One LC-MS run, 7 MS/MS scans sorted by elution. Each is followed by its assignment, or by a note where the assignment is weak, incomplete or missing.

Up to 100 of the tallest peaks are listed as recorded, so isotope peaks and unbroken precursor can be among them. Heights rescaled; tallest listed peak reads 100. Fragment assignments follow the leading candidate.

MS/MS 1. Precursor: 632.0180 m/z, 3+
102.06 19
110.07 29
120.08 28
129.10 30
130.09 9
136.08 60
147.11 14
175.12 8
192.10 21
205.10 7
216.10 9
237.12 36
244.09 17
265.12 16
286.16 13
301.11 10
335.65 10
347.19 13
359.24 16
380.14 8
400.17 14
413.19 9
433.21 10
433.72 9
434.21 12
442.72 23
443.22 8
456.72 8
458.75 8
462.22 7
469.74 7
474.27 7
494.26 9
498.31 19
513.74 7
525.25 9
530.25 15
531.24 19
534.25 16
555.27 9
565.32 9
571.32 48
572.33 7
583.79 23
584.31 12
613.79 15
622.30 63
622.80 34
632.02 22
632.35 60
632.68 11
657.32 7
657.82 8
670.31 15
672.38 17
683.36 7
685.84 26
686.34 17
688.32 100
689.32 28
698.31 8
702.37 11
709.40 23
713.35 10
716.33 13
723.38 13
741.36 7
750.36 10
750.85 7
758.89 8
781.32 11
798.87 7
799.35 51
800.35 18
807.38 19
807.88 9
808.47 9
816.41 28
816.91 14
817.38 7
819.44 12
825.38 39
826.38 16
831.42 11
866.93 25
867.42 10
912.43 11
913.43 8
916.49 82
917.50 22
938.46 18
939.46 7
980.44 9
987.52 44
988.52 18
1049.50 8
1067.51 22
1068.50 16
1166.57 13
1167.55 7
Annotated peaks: 175.12 = y1+, 565.32 = y5+, 702.37 = y6+, 831.42 = y7+, 987.52 = y9+, 494.26 = y9++, 498.31 = b4+, 709.40 = b6+, 808.47 = b7+, 474.27 = b9-NH3++, 632.02 = p+++, 102.06 = immonium E, 110.07 = immonium H, 136.08 = immonium Y, 988.52 = y9+ isotope
Potential peptides:
* RILDPNVVGVEHYGVAR, probability 85%
* other, probability 15%

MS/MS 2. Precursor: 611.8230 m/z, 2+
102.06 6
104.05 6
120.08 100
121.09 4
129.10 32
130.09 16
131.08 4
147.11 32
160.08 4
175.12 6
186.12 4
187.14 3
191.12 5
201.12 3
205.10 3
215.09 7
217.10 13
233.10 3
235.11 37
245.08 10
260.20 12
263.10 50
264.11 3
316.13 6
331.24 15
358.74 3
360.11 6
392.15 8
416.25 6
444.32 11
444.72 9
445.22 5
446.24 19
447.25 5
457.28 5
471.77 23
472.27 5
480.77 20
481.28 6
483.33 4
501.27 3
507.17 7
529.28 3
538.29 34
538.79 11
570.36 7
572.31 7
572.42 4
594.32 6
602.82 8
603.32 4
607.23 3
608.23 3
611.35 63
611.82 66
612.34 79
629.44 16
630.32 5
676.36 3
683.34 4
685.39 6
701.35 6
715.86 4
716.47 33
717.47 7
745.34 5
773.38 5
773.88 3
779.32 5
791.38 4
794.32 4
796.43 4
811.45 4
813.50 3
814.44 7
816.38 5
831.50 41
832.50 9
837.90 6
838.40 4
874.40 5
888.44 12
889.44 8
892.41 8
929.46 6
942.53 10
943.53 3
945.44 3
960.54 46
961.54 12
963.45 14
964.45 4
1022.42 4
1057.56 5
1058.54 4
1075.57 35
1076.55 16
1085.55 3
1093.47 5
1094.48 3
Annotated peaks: 147.11 = y1+, 260.20 = y2+, 331.24 = y3+, 444.32 = y4+, 572.42 = y5+, 629.44 = y6+, 716.47 = y7+, 358.74 = y7++, 831.50 = y8+, 416.25 = y8++, 960.54 = y9+, 480.77 = y9++, 1075.57 = y10+, 538.29 = y10++, 263.10 = b2+, 392.15 = b3+, 507.17 = b4+, 779.32 = b7+, 892.41 = b8+, 963.45 = b9+, 129.10 = y1-H2O+, 130.09 = y1-NH3+, 942.53 = y9-H2O+, 471.77 = y9-H2O++, 1057.56 = y10-H2O+, 1058.54 = y10-NH3+, 529.28 = y10-H2O++, 874.40 = b8-H2O+, 945.44 = b9-H2O+, 235.11 = a2+, 602.82 = p-H2O++, 611.82 = p++, 186.12 = int GK, 245.08 = int DE, 360.11 = int DED, 102.06 = immonium E, 120.08 = immonium F, 121.09 = immonium F isotope, 264.11 = b2+ isotope, 472.27 = y9-H2O++ isotope, 481.28 = y9++ isotope, 538.79 = y10++ isotope, 603.32 = p-H2O++ isotope, 717.47 = y7+ isotope, 832.50 = y8+ isotope, 943.53 = y9-H2O+ isotope, 961.54 = y9+ isotope, 964.45 = b9+ isotope
Potential peptides:
* FDEDSGKIALK, probability 99%

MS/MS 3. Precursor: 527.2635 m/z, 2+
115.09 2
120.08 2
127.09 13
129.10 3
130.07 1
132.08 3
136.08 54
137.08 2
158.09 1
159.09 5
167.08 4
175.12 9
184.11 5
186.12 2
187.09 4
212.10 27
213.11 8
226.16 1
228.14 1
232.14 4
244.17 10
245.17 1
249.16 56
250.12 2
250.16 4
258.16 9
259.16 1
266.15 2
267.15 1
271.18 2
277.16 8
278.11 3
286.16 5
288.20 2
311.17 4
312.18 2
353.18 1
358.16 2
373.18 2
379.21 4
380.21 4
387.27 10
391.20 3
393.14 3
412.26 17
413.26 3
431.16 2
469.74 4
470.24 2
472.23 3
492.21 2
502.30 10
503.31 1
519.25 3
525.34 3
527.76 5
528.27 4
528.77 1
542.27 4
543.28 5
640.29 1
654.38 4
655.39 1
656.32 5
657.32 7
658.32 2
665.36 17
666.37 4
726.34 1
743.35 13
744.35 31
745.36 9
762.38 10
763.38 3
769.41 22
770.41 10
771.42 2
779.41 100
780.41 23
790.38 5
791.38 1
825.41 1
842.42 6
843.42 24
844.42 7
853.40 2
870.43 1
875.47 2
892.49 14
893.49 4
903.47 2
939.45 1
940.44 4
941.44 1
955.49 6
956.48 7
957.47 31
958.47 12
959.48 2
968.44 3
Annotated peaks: 175.12 = y1+, 232.14 = y2+, 379.21 = y3+, 542.27 = y4+, 656.32 = y5+, 743.35 = y6+, 842.42 = y7+, 212.10 = b2+, 311.17 = b3+, 158.09 = y1-NH3+, 184.11 = a2+, 120.08 = immonium F, 136.08 = immonium Y, 137.08 = immonium Y isotope, 213.11 = b2+ isotope, 312.18 = b3+ isotope
Potential peptides:
* PNVSNYFGR, probability 98%

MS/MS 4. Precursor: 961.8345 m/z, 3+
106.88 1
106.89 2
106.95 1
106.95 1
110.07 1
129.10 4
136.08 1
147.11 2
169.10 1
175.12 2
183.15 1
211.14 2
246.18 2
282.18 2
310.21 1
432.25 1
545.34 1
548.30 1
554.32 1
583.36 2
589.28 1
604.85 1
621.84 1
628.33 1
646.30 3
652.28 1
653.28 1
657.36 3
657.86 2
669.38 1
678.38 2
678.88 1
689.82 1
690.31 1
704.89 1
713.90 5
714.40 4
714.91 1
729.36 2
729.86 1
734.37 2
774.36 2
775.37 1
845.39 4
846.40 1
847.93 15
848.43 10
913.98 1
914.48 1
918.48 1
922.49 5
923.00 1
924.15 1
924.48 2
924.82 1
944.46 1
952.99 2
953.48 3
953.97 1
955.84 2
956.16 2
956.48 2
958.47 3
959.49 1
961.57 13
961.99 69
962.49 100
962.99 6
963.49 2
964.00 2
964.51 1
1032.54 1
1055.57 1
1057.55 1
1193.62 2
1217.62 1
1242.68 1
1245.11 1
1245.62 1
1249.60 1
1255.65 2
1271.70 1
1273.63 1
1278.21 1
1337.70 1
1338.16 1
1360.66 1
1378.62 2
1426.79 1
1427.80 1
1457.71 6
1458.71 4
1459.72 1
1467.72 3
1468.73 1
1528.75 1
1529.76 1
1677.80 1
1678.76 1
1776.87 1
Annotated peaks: 175.12 = y1+, 589.28 = y4+, 646.30 = y5+, 774.36 = y6+, 845.39 = y7+, 958.47 = y8+, 1057.55 = y9+, 1273.63 = y11+, 1360.66 = y12+, 1457.71 = y13+, 729.36 = y13++, 1528.75 = y14+, 1776.87 = y16+, 1245.11 = y23++, 924.15 = y26+++, 211.14 = b2+, 282.18 = b3+, 554.32 = b11++, 604.85 = b12++, 678.38 = b13++, 1426.79 = b14+, 713.90 = b14++, 913.98 = b18++, 1055.57 = b21++, 669.38 = b13-H2O++, 704.89 = b14-H2O++, 183.15 = a2+, 955.84 = p-H2O+++, 956.16 = p-NH3+++, 110.07 = immonium H, 136.08 = immonium Y, 678.88 = b13++ isotope, 714.40 = b14++ isotope, 714.91 = b14++ 2nd isotope, 729.86 = y13++ isotope, 846.40 = y7+ isotope, 914.48 = b18++ isotope, 924.48 = y26+++ isotope, 924.82 = y26+++ 2nd isotope, 1245.62 = y23++ isotope, 1427.80 = b14+ isotope, 1458.71 = y13+ isotope, 1459.72 = y13+ 2nd isotope
Potential peptides:
* IPALGYKGGLHTFAPSSEVIAQGPW[+15.9949]DR, probability 65%
* IPALGYKGGLHTFAPSSEVIAQGP[+15.9949]WDR, probability 10%
* other, probability 25%
The doubt is over which residue is modified.

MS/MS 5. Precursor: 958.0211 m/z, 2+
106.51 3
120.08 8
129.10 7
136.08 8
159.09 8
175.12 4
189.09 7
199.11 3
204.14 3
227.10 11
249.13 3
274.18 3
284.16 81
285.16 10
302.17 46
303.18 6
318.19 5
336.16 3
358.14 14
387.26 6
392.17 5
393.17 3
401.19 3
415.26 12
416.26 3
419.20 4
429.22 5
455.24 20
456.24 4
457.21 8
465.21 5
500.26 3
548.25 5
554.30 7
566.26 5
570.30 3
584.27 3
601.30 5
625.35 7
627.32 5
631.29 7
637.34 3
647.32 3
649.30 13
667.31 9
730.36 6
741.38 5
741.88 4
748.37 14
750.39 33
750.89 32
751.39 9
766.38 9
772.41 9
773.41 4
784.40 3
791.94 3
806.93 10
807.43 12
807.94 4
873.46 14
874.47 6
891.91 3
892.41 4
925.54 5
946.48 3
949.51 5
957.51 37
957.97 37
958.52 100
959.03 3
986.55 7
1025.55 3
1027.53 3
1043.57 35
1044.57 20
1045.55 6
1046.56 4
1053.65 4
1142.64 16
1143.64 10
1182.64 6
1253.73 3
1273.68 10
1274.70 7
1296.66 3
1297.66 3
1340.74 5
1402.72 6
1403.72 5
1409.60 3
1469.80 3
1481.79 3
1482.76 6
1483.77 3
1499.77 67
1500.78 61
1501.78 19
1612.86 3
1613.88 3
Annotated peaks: 204.14 = y2+, 455.24 = y4+, 554.30 = y5+, 625.35 = y6+, 772.41 = y7+, 873.46 = y8+, 986.55 = y9+, 1043.57 = y10+, 1142.64 = y11+, 1273.68 = y12+, 637.34 = y12++, 1402.72 = y13+, 1499.77 = y14+, 750.39 = y14++, 1612.86 = y15+, 806.93 = y15++, 189.09 = b2+, 302.17 = b3+, 415.26 = b4+, 129.10 = y1-H2O+, 1025.55 = y10-H2O+, 1482.76 = y14-NH3+, 741.38 = y14-H2O++, 284.16 = b3-H2O+, 274.18 = a3+, 387.26 = a4+, 199.11 = int PE-CO, 227.10 = int PE, 249.13 = int TF, 358.14 = int PEM, 457.21 = int PEMV, 627.32 = int PEMVGL, 120.08 = immonium F, 285.16 = b3-H2O+ isotope, 303.18 = b3+ isotope, 416.26 = b4+ isotope, 456.24 = y4+ isotope, 741.88 = y14-H2O++ isotope, 750.89 = y14++ isotope, 751.39 = y14++ 2nd isotope, 773.41 = y7+ isotope, 807.43 = y15++ isotope, 874.47 = y8+ isotope, 1044.57 = y10+ isotope, 1143.64 = y11+ isotope, 1403.72 = y13+ isotope, 1483.77 = y14-NH3+ isotope, 1500.78 = y14+ isotope, 1501.78 = y14+ 2nd isotope, 1613.88 = y15+ isotope
Potential peptides:
* STILPEMVGLTFAVHNGK via the M+1 peak, probability 99%

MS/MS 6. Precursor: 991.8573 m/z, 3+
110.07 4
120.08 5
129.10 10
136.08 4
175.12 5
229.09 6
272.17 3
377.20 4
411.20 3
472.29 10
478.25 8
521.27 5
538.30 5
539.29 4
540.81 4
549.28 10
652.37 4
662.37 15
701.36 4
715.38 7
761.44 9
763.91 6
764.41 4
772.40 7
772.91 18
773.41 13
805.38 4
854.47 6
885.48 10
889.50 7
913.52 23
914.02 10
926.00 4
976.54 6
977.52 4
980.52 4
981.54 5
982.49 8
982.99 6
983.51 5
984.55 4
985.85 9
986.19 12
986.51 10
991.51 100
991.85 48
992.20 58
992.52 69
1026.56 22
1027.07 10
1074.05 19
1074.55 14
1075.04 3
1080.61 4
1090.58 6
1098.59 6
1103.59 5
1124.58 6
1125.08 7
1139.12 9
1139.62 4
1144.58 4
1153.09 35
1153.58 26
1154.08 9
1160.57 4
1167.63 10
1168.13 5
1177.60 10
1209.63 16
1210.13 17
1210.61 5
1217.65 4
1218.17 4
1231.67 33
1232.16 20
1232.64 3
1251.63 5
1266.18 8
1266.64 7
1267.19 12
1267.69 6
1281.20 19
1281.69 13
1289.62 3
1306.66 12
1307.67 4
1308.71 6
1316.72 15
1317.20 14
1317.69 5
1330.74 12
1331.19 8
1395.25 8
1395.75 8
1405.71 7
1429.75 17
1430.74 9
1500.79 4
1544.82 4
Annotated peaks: 175.12 = y1+, 272.17 = y2+, 472.29 = y4+, 701.36 = y6+, 772.40 = y7+, 885.48 = y8+, 984.55 = y9+, 1098.59 = y10+, 1429.75 = y13+, 715.38 = y13++, 1500.79 = y14+, 1074.05 = y21++, 1124.58 = y22++, 1153.09 = y23++, 1209.63 = y24++, 1266.18 = y25++, 229.09 = b3+, 1544.82 = b17+, 772.91 = b17++, 1251.63 = b26++, 1144.58 = y23-NH3++, 538.30 = b6-H2O+, 539.29 = b6-NH3+, 652.37 = b7-NH3+, 763.91 = b17-H2O++, 986.51 = b21-H2O++, 985.85 = p-H2O+++, 991.85 = p+++, 120.08 = immonium F, 764.41 = b17-H2O++ isotope, 773.41 = b17++ isotope, 986.19 = p-H2O+++ isotope, 1074.55 = y21++ isotope, 1075.04 = y21++ 2nd isotope, 1125.08 = y22++ isotope, 1153.58 = y23++ isotope, 1154.08 = y23++ 2nd isotope, 1210.13 = y24++ isotope
Potential peptides:
* GNGLTLLGTPAGVGDKAPSFNVLANDLSPR + a sodium ion in place of a proton (+21.982 Da) (site open), probability 90%

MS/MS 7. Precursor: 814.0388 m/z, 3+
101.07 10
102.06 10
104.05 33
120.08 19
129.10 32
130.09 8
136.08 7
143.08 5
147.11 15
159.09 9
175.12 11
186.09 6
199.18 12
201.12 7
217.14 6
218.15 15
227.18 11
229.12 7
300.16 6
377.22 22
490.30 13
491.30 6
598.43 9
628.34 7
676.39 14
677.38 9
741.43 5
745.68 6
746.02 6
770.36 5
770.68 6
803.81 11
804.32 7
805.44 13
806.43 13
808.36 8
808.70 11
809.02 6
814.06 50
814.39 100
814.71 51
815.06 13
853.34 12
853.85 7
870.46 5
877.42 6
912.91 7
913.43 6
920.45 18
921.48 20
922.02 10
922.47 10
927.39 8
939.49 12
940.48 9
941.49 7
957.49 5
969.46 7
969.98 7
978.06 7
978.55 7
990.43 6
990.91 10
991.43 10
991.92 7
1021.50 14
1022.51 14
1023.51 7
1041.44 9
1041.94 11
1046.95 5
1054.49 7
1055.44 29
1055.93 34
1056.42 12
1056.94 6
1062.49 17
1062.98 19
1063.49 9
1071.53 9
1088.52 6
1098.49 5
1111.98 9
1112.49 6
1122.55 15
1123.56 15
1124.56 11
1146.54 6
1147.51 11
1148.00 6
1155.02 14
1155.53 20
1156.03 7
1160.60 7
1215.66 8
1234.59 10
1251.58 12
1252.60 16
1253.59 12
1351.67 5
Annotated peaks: 147.11 = y1+, 218.15 = y2+, 912.91 = y15++, 969.46 = y16++, 1062.49 = y18++, 1155.02 = y20++, 770.36 = y20+++, 129.10 = y1-H2O+, 130.09 = y1-NH3+, 201.12 = y2-NH3+, 808.36 = p-NH3+++, 101.07 = immonium Q, 102.06 = immonium E, 104.05 = immonium M, 120.08 = immonium F, 770.68 = y20+++ isotope, 808.70 = p-NH3+++ isotope, 1155.53 = y20++ isotope, 1156.03 = y20++ 2nd isotope
Potential peptides:
* MGQGELFNFNTAEEVFQEIAK with a potassium ion in place of a proton (+37.956 Da); the site is not settled, probability 40%
* other, probability 60%

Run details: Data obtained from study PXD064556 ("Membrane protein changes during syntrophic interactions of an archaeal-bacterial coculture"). The study's record names Nitratidesulfovibrio vulgaris str. Hildenborough and Methanococcus maripaludis S2. Sample conditions: material: whole cells; medium: CCMA medium, anaerobic, 37 °C; time: stationary phase. The digest was prepared with trypsin. Mass spectrometer Orbitrap Exploris 480, fragmentation HCD.